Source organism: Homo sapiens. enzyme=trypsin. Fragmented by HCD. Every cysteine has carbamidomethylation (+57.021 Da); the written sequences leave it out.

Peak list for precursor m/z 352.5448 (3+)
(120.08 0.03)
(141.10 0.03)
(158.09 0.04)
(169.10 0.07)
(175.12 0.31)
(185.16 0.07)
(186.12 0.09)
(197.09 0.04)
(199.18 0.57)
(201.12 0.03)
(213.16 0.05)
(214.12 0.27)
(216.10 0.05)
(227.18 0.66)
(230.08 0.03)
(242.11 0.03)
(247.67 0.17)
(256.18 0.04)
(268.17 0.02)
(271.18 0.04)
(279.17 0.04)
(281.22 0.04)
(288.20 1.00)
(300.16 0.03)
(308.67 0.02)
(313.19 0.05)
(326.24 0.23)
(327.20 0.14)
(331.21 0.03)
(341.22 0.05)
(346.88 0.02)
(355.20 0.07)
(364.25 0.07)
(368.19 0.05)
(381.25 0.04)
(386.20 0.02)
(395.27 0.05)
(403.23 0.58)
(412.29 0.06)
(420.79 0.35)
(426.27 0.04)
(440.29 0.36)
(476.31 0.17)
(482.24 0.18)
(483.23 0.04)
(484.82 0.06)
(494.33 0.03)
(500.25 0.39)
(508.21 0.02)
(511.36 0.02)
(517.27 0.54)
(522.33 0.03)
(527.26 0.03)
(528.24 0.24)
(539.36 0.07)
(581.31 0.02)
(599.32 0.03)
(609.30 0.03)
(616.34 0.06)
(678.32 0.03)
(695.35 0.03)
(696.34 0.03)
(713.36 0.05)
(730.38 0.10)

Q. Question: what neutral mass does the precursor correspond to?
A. 1054.613 Da, from (m/z − 1.00728) × 3.

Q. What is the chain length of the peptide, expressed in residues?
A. Residues: 9.

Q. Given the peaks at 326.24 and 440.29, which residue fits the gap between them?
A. Measured gap 114.05 versus residue mass 114.04: a match to asparagine (N).

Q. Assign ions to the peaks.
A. y(1)-NH3 at 158.09; y(1) at 175.12; int(IV-CO) at 185.16; int(VN-CO) at 186.12; a(2) at 199.18; int(IV) at 213.16; int(VN) at 214.12; b(2) at 227.18; int(ND) at 230.08; y(2)-NH3 at 271.18; y(2) at 288.20; y(5)-NH3 2+ at 300.16; y(5) 2+ at 308.67; int(VNV) at 313.19; b(3) at 326.24; int(IVN) at 327.20; y(3)-NH3 at 386.20; y(3) at 403.23; a(4) at 412.29; int(IVNV) at 426.27; b(4) at 440.29; y(4)-NH3 at 500.25; a(5) at 511.36; y(4) at 517.27; b(5)-NH3 at 522.33; b(5) at 539.36; y(5)-NH3 at 599.32; y(5) at 616.34; y(6)-NH3 at 713.36; y(6) at 730.38

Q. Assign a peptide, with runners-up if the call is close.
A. LIVNVNDLR
Probability correct: 0.99
Other contenders: none